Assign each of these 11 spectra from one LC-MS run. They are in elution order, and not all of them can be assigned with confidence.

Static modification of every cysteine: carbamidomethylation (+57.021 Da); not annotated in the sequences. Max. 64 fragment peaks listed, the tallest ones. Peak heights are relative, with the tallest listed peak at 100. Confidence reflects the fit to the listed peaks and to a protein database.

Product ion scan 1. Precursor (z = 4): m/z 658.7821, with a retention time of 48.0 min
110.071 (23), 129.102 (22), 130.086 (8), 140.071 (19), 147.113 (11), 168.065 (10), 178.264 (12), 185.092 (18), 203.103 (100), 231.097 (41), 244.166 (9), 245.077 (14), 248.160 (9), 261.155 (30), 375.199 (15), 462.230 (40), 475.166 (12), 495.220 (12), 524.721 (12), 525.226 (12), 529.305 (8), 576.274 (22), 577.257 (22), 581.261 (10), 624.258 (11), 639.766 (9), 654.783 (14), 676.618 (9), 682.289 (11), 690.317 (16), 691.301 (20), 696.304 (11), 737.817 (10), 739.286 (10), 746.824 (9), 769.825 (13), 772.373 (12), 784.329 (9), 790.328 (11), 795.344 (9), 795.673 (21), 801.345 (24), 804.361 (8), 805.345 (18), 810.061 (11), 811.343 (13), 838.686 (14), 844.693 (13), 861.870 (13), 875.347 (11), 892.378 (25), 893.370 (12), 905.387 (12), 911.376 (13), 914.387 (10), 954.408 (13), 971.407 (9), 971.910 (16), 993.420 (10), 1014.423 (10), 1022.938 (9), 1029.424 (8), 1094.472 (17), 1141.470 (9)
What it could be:
* TEDEIHEDTAHLM[+15.9949]TTSNNN[+0.9840]SNNK | about even
* TEDEIHEDTAHLM[+15.9949]TTSNN[+0.9840]NSNNK | less likely
* TEDEIHEDTAHLM[+15.9949]TTSN[+0.9840]NNSNNK | less likely
The doubt is over which residue is modified.
Labelled peaks under the best match: a2 = 203.103 | b2 = 231.097 | y4 = 462.230 | y2 = 261.155 | y8 = 892.378 | y21^3 = 801.345 | immonium H = 110.071 | y1-H2O = 129.102 | y5 = 577.257 | y6 = 691.301 | y7 = 805.345 | y10 = 1094.472 | b17^2+i = 971.910 | y3 = 375.199 | int ED = 245.077 | y17^2 = 954.408 | b14-H2O^2 = 811.343 | b15-H2O^2 = 861.870 | b13^2 = 769.825 | int DEIH = 495.220 | b4 = 475.166 | b16-H2O^2 = 905.387 | y18^3 = 682.289 | y8-NH3 = 875.347 | b12^2 = 696.304 | y1 = 147.113 | y13-NH3^2 = 737.817 | y9 = 993.420 | b16^2 = 914.387 | y18-NH3^2 = 1014.423 | b17^2 = 971.407 | y18^2 = 1022.938 | b10 = 1141.470 | b11^2 = 639.766 | y1-NH3 = 130.086

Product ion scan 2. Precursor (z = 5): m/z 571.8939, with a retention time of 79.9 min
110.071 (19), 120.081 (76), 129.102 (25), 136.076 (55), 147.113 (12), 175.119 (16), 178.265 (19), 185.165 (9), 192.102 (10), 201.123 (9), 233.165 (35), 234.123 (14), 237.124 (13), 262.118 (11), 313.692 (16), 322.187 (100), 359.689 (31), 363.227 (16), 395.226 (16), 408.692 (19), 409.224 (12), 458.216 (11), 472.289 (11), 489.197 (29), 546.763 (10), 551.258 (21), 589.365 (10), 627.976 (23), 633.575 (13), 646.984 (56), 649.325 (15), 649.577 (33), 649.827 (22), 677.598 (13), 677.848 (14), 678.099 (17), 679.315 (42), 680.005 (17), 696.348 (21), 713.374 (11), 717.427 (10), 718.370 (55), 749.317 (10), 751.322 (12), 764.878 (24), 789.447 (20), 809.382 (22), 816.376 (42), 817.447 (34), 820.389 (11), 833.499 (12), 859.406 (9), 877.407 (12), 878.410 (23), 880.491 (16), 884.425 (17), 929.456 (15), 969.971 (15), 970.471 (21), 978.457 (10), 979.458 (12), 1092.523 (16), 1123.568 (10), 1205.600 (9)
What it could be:
* FIRPGM[+15.9949]VVGPQQHWLYLHQNDFR at M+1 | almost certain
Labelled peaks: y2 = 322.187 | immonium F = 120.081 | y15^3 = 646.984 | immonium Y = 136.076 | b6 = 718.370 | y5 = 679.315 | y6 = 816.376 | a2 = 233.165 | b7 = 817.447 | b6^2 = 359.689 | y11^2 = 764.878 | y14^3 = 627.976 | y15^2+i = 970.471 | y10^2 = 696.348 | y4 = 551.258 | a7 = 789.447 | y6^2 = 408.692 | immonium H = 110.071 | y13-NH3^2 = 884.425 | y16^3 = 680.005 | y1 = 175.119 | y8 = 1092.523 | y7 = 929.456 | y15^2 = 969.971 | b7^2 = 409.224 | int RPGM[+15.9949] = 458.216 | y12-NH3^2 = 820.389 | y8^2 = 546.763 | y9 = 1205.600

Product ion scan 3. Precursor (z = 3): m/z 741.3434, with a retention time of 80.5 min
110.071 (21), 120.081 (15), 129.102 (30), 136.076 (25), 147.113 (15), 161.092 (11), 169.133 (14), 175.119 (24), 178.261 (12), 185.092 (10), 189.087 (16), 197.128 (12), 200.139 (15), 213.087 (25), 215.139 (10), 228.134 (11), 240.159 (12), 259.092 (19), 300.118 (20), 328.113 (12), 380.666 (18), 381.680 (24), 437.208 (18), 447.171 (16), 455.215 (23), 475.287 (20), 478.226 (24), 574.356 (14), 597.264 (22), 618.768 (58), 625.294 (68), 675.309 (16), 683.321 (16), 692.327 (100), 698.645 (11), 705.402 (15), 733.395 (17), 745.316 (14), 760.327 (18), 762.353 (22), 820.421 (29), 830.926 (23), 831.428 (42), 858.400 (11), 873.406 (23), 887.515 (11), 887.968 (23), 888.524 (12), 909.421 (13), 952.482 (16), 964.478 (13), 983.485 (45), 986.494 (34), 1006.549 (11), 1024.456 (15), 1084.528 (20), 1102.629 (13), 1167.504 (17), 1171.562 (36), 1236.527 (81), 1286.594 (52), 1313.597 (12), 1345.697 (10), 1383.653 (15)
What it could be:
* KN[+0.9840]DTHYLLPDDFHFSTDR | highly likely
Labelled peaks: y10 = 1236.527 | y5 = 625.294 | y10^2 = 618.768 | b8 = 986.494 | immonium Y = 136.076 | int PD = 213.087 | y6^2 = 381.680 | y1 = 175.119 | y4 = 478.226 | y7^2 = 455.215 | b7 = 873.406 | b5 = 597.264 | y6 = 762.353 | immonium H = 110.071 | b6 = 760.327 | b7^2 = 437.208 | b6^2 = 380.666 | int ST = 189.087 | y11^2 = 675.309 | y8 = 1024.456 | immonium F = 120.081 | y7 = 909.421 | b11 = 1313.597 | int PDD = 328.113 | int ST-CO = 161.092 | y17^3 = 698.645 | int PD-CO = 185.092

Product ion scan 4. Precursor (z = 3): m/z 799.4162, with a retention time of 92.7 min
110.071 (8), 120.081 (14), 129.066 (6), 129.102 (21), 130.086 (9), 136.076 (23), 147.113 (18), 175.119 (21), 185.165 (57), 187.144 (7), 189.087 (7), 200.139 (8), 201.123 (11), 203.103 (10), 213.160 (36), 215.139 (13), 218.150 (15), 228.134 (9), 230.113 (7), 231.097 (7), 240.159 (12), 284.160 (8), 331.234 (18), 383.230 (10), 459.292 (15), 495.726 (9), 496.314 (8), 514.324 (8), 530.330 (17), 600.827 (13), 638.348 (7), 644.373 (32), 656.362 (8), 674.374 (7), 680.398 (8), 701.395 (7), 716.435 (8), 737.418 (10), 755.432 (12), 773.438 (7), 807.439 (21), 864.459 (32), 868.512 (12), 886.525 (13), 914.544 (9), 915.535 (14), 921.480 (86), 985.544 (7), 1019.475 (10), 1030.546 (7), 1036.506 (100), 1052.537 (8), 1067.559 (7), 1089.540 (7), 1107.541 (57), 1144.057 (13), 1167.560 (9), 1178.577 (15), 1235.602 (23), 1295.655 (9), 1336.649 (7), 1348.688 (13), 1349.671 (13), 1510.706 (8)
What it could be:
* LVSTLTTGISSTGAADGGYNAQLAK | almost certain
Labelled peaks: y10 = 1036.506 | y9 = 921.480 | a2 = 185.165 | y11 = 1107.541 | b2 = 213.160 | y8 = 864.459 | y6 = 644.373 | y13 = 1235.602 | immonium Y = 136.076 | y1-H2O = 129.102 | y7 = 807.439 | y1 = 147.113 | y3 = 331.234 | y5 = 530.330 | y12 = 1178.577 | y4 = 459.292 | y2 = 218.150 | b9 = 886.525 | int TL = 215.139 | b8-H2O = 755.432 | b9-H2O = 868.512 | y2-NH3 = 201.123 | int TT = 203.103 | y10-NH3 = 1019.475 | b4-H2O = 383.230 | y1-NH3 = 130.086 | b5-H2O = 496.314 | y16 = 1510.706 | b5 = 514.324 | y2-H2O = 200.139 | y11-H2O = 1089.540 | int TL-CO = 187.144 | int TGA = 230.113 | y14 = 1336.649 | int ST = 189.087 | b8 = 773.438 | int GA = 129.066

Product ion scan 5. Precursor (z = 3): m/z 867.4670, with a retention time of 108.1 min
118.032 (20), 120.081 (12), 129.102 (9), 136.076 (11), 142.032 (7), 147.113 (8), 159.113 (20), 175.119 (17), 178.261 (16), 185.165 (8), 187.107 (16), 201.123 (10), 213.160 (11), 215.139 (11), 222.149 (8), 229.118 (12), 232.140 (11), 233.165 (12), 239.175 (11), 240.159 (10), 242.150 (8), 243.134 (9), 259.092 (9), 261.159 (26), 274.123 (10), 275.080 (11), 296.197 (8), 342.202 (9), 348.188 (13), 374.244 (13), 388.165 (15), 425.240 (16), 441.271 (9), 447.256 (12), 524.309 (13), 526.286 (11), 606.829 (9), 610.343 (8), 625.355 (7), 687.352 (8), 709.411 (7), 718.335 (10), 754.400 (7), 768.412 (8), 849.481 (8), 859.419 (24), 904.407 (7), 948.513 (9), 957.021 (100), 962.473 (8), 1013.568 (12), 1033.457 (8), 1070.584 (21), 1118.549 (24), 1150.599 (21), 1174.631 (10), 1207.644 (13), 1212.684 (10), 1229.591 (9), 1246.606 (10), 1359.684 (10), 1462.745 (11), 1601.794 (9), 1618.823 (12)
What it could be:
* SVICNIPTESERLDILQAIVNSK at M+1 | highly likely
Labelled peaks: y17^2 = 957.021 | y20^2 = 1150.599 | y19^2 = 1070.584 | a2 = 159.113 | b2 = 187.107 | int ICN = 388.165 | y3 = 348.188 | y18^2 = 1013.568 | y4 = 447.256 | int LDI = 342.202 | y17-NH3^2 = 948.513 | y1-H2O = 129.102 | b6 = 687.352 | y1 = 147.113

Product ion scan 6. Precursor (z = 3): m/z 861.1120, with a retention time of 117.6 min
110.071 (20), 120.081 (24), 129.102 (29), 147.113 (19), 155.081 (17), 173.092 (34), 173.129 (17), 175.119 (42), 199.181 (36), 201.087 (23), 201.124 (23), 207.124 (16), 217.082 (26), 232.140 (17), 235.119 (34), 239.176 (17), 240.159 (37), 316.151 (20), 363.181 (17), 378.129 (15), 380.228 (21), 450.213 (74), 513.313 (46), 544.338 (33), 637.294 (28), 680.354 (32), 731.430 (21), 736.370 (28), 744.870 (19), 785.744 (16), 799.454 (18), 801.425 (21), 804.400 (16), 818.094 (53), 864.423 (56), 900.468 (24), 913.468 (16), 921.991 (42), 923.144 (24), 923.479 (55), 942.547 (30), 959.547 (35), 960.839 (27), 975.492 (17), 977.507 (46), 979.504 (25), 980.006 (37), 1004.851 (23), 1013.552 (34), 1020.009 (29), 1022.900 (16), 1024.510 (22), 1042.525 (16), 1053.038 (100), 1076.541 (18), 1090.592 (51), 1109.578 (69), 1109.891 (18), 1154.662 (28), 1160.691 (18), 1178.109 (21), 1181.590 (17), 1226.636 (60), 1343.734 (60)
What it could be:
* EPHIFDQLIEWGLEDRELSVR | highly likely
Labelled peaks: y17^2 = 1053.038 | y18^2 = 1109.578 | y20^2 = 1226.636 | y20^3 = 818.094 | y15^2 = 921.991 | y1 = 175.119 | y16^2+i = 980.006 | y11^2 = 680.354 | y12-NH3^2 = 736.370 | y16^2 = 979.504 | immonium F = 120.081 | y6^2 = 380.228 | y19^2 = 1178.109 | y13^2 = 801.425 | immonium H = 110.071 | y12^2 = 744.870 | b9-NH3 = 1076.541 | y15-NH3^2 = 913.468 | y19^3 = 785.744

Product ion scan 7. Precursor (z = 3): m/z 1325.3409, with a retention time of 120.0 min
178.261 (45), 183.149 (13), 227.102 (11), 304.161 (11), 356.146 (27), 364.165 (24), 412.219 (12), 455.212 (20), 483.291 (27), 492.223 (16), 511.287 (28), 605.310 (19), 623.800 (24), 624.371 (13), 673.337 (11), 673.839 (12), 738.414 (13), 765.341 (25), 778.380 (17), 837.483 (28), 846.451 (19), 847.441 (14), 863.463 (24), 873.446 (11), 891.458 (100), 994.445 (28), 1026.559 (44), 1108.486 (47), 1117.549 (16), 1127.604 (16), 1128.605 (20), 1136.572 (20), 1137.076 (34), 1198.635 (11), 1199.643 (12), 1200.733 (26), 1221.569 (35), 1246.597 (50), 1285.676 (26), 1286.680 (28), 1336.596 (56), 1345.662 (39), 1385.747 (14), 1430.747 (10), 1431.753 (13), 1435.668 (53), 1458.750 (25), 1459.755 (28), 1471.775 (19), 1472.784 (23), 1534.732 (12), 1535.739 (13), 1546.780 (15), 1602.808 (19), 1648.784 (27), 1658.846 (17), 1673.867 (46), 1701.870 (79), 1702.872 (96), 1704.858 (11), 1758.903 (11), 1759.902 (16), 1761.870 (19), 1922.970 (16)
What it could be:
* IYRDETLPEEVISGVPLGSGVINVVDLNTQCLQGCK at M+1 | almost certain
Labelled peaks: b7 = 891.458 | b15+i = 1702.872 | b15 = 1701.870 | y11 = 1336.596 | y12 = 1435.668 | b10 = 1246.597 | y9 = 1108.486 | a15 = 1673.867 | b11 = 1345.662 | y10 = 1221.569 | y21^2+i = 1137.076 | int PLGSGV = 511.287 | y8 = 994.445 | b12+i = 1459.755 | int PEE = 356.146 | y14 = 1648.784 | y6 = 765.341 | b12 = 1458.750 | b10^2 = 623.800 | a7 = 863.463 | y3 = 364.165 | y21^2 = 1136.572 | int PEEV = 455.212 | y15 = 1761.870 | y5 = 605.310 | b14 = 1602.808 | b6 = 778.380 | b9 = 1117.549 | y4 = 492.223 | y13+i = 1535.739 | a12+i = 1431.753 | int PLGSG = 412.219 | y13 = 1534.732 | b11^2+i = 673.839 | b11^2 = 673.337 | y32-NH3^2 = 1704.858 | b7-H2O = 873.446 | int PE = 227.102 | a12 = 1430.747

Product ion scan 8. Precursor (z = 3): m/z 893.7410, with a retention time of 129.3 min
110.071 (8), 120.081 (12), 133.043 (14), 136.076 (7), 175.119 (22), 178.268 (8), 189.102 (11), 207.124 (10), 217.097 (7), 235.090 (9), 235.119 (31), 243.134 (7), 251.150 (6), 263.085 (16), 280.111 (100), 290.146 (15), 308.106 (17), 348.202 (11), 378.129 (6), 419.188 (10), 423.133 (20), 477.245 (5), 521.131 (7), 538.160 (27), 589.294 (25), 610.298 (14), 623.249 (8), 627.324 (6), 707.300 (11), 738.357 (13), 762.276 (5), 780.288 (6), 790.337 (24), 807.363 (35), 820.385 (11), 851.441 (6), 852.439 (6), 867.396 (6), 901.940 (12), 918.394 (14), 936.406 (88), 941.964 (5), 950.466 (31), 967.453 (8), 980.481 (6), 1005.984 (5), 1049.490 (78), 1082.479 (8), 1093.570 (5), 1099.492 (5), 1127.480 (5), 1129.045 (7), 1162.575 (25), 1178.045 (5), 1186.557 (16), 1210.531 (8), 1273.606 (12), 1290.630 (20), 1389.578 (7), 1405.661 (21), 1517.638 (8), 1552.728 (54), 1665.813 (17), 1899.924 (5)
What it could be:
* CFDDIEPHIFDQLIEW[+31.9898]GLEDR | highly likely
Labelled peaks: a2 = 280.111 | y7 = 936.406 | y8 = 1049.490 | y12 = 1552.728 | y6 = 807.363 | int PH = 235.119 | y15^2 = 950.466 | b4 = 538.160 | y5 = 589.294 | y9 = 1162.575 | y6-NH3 = 790.337 | y1 = 175.119 | y11 = 1405.661 | y10 = 1290.630 | b3 = 423.133 | b2 = 308.106 | y13 = 1665.813 | y19^2 = 1186.557 | y2 = 290.146 | a1 = 133.043 | int PHIFD = 610.298 | y7-H2O = 918.394 | int PHIFDQ = 738.357 | immonium F = 120.081 | y10-NH3 = 1273.606 | y14^2 = 901.940 | int PHI = 348.202 | int PH-CO = 207.124 | y3 = 419.188 | immonium H = 110.071 | b12 = 1517.638 | y18^2 = 1129.045 | b11 = 1389.578 | int IE = 243.134 | int FDD = 378.129 | int HI = 251.150 | b6 = 780.288 | y15 = 1899.924 | y19-NH3^2 = 1178.045 | a9 = 1099.492 | y16-H2O^2 = 1005.984 | int IEPH = 477.245 | b9 = 1127.480 | b6-H2O = 762.276

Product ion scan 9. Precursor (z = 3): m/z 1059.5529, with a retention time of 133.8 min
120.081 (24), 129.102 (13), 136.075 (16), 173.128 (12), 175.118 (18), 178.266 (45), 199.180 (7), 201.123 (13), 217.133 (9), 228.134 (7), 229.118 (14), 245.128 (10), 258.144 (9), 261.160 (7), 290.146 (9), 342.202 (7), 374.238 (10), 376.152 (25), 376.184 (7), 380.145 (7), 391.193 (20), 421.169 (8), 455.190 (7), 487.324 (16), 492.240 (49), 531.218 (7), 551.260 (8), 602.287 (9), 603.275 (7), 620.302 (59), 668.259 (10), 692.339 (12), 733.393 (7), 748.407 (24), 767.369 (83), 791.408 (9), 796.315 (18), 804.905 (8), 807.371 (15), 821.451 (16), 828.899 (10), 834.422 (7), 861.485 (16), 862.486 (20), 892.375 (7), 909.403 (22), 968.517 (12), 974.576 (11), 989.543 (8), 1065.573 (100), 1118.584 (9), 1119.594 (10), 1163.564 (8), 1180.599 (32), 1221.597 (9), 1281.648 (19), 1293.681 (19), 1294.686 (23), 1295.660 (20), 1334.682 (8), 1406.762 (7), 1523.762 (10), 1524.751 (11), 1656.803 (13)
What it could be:
* DLM[+15.9949]YEQIKPFFLDLILDPFGNYLVQK at M+1 | almost certain
Labelled peaks: y9 = 1065.573 | y10 = 1180.599 | b3 = 376.152 | immonium F = 120.081 | y11+i = 1294.686 | b7 = 909.403 | y11 = 1293.681 | b6 = 796.315 | immonium Y = 136.075 | y4 = 487.324 | y7 = 821.451 | b2 = 229.118 | a2 = 201.123 | b13 = 1656.803 | y1-H2O = 129.102 | y8 = 968.517 | int PFGNYL = 692.339 | b12-NH3 = 1524.751 | y3 = 374.238 | b5 = 668.259 | b12-H2O = 1523.762 | int PF = 245.128 | b13^2 = 828.899 | int PF-CO = 217.133 | y2-NH3 = 258.144 | y10-NH3 = 1163.564 | int YEQ = 421.169 | b7-NH3 = 892.375 | int FL = 261.160 | int PFFLDL = 733.393 | int VQ = 228.134 | int FLD = 376.184 | y12 = 1406.762 | int LDL = 342.202

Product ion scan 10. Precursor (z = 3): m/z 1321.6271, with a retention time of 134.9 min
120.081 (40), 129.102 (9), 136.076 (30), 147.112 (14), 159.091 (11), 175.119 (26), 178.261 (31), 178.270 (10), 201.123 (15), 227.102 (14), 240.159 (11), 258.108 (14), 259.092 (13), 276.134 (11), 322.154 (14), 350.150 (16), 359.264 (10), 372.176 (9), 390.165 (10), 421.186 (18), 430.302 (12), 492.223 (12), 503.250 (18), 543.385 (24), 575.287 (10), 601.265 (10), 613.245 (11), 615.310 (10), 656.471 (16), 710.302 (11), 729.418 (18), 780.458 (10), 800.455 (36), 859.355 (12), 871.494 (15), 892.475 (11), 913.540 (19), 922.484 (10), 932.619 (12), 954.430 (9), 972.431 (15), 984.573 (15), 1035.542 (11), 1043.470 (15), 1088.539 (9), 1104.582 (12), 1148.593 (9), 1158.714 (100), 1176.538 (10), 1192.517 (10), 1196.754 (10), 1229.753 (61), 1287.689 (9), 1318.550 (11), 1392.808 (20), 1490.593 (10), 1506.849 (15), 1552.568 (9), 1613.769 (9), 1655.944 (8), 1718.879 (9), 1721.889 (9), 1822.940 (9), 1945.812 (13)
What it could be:
* EELSDGPMLAYFQECFFEDFNYAPEYLILALVK at M+1 | highly likely
Labelled peaks: y10 = 1158.714 | y11 = 1229.753 | immonium F = 120.081 | immonium Y = 136.076 | y5 = 543.385 | y12 = 1392.808 | int PEYL = 503.250 | int PEYLIL = 729.418 | y6 = 656.471 | y13 = 1506.849 | b9 = 972.431 | int LS = 201.123 | b10 = 1043.470 | int PE = 227.102 | int QE = 258.108 | y1 = 147.112 | b2 = 259.092 | b8 = 859.355 | y8 = 932.619 | y4 = 430.302 | b7-H2O = 710.302 | int FQ = 276.134 | b6-H2O = 613.245 | int PEY = 390.165 | y3 = 359.264 | b9-H2O = 954.430 | y1-H2O = 129.102 | b3 = 372.176

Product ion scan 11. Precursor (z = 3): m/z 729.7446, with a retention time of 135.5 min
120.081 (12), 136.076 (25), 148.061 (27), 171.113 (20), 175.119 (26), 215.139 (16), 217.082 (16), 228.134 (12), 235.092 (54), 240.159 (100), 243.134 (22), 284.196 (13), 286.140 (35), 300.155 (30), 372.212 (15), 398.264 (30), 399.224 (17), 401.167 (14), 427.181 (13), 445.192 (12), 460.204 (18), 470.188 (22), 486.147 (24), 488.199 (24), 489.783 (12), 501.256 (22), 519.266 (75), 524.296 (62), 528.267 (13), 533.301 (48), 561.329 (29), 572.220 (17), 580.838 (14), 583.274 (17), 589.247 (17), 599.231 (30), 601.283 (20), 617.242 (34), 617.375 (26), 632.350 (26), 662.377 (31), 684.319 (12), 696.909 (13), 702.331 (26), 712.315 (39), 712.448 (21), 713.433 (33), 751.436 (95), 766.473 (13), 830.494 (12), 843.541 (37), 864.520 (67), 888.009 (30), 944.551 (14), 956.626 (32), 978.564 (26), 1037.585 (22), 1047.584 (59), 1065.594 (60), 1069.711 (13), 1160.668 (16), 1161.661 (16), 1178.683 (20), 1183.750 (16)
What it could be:
* IGEIDESLFNLLILSLNKR | highly likely
Labelled peaks: y7 = 843.541 | y6-NH3 = 713.433 | y8 = 956.626 | y15^2 = 888.009 | b3 = 300.155 | y1 = 175.119 | y5 = 617.375 | y18^2 = 1037.585 | y6-H2O = 712.448 | b2 = 171.113 | y10 = 1183.750 | y16^2 = 944.551 | y9 = 1069.711 | b5 = 528.267 | y14^2 = 830.494 | int IDES = 445.192 | immonium F = 120.081

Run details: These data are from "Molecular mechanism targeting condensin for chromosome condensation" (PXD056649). Sample origin: Saccharomyces cerevisiae. Crosslinking mass spectrometry of recombinant budding yeast proteins to map how the shugoshin Sgo1 binds the condensin subunit Ycg1. Full-length Sgo1 with the condensin holo-complex, and an Sgo1 fragment (350-590) with a Ycg1-Brn1 subcomplex, were crosslinked with BS3 or EDC and the crosslinked bands were digested and analysed. Sample details: material: recombinant full-length Sgo1 with condensin holo-complex; treatment: BS3 crosslinking; extract: gel band, GluC then trypsin digest. Digestion of the proteins employed trypsin. MS/MS acquired on Orbitrap Fusion Lumos.